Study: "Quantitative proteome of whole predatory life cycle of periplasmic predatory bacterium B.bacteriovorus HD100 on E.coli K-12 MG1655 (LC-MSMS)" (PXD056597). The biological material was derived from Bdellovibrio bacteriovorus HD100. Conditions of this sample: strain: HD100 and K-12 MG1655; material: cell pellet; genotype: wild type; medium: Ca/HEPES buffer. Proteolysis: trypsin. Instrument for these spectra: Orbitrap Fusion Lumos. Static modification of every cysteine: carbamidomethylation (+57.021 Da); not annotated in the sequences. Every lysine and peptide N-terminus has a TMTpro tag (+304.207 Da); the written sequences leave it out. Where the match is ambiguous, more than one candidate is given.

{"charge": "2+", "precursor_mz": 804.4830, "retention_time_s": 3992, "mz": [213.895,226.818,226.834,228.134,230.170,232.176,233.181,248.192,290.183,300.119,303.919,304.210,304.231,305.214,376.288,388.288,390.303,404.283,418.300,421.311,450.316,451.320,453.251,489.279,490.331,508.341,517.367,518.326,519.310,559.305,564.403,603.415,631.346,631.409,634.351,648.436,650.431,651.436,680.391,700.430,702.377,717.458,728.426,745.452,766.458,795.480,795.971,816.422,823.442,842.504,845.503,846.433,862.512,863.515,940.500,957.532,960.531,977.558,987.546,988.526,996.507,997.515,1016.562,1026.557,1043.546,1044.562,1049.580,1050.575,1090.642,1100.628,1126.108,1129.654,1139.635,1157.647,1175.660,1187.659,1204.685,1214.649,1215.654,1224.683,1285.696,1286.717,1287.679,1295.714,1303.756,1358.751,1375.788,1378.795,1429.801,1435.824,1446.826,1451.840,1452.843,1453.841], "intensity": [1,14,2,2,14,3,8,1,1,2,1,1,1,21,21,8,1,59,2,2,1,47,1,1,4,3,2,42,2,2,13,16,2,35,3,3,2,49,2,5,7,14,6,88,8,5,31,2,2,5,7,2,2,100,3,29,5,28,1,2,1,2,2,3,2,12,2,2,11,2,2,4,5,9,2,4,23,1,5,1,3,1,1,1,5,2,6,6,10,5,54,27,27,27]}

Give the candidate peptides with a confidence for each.
VNLNPDSLK, probability 99%

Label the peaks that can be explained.
228.134: int. NL | 300.119: int. PDS | 305.214: intact tag | 376.288: a1 | 404.283: b1 | 451.320: y1 | 489.279: y6(2+) | 490.331: a2 | 518.326: b2 | 564.403: y2 | 603.415: a3 | 631.409: b3 | 651.436: y3 | 717.458: a4 | 728.426: b4-NH3 | 745.452: b4 | 766.458: y4 | 795.480: parent-H2O(2+) | 795.971: parent-NH3(2+) | 842.504: b5 | 845.503: y5-H2O | 863.515: y5 | 940.500: b6-NH3 | 957.532: b6 | 960.531: y6-NH3 | 977.558: y6 | 1016.562: a7 | 1026.557: b7-H2O | 1044.562: b7 | 1090.642: y7 | 1129.654: a8 | 1139.635: b8-H2O | 1157.647: b8 | 1187.659: y8-NH3 | 1204.685: y8

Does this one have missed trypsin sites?
No missed sites.

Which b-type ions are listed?
b1, b2, b3, b4, b5, b6, b7 and b8.

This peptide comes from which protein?
Glutamine--tRNA ligase (glnS, Q6MN89), residues 504 to 512.